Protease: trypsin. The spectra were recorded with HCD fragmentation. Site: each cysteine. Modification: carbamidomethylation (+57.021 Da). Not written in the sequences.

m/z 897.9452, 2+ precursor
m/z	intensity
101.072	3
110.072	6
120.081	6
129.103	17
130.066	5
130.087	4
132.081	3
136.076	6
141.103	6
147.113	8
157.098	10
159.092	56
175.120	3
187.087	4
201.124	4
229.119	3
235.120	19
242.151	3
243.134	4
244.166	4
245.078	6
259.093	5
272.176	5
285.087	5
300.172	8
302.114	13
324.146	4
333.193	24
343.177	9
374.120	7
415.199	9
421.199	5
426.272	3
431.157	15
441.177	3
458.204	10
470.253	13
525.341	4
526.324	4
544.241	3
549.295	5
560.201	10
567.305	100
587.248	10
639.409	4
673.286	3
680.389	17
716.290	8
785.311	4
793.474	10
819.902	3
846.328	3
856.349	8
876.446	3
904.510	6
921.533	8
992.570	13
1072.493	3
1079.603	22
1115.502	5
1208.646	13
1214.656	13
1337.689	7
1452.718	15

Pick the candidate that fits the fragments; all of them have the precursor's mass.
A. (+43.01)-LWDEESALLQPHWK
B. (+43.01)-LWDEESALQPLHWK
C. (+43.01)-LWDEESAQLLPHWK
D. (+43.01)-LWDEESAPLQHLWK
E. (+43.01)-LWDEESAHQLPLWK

C ((+43.01)-LWDEESAQLLPHWK). Matched b and y ions stand at 16 for A, 17 for B, 19 for C, 14 for D and 14 for E.

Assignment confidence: 99%
Fragment matches: 147.113 y1; 333.193 y2; 470.253 y3; 567.305 y4; 680.389 y5; 793.474 y6; 921.533 y7; 992.570 y8; 1079.603 y9; 1208.646 y10; 1337.689 y11; 1452.718 y12; 819.902 y13^2; 157.098 b1; 343.177 b2; 458.204 b3; 587.248 b4; 716.290 b5; 1115.502 b9; 130.087 y1-17; 549.295 y4-18; 904.510 y7-17; 785.311 b6-18; 856.349 b7-18; 129.103 a1; 235.120 int PH; 242.151 int QL; 245.078 int DE; 259.093 int EE; 302.114 int WD; 324.146 int HW; 374.120 int DEE; 421.199 int PHW; 426.272 int AQLL; 431.157 int WDE; 560.201 int WDEE; 101.072 imm Q; 110.072 imm H; 159.092 imm W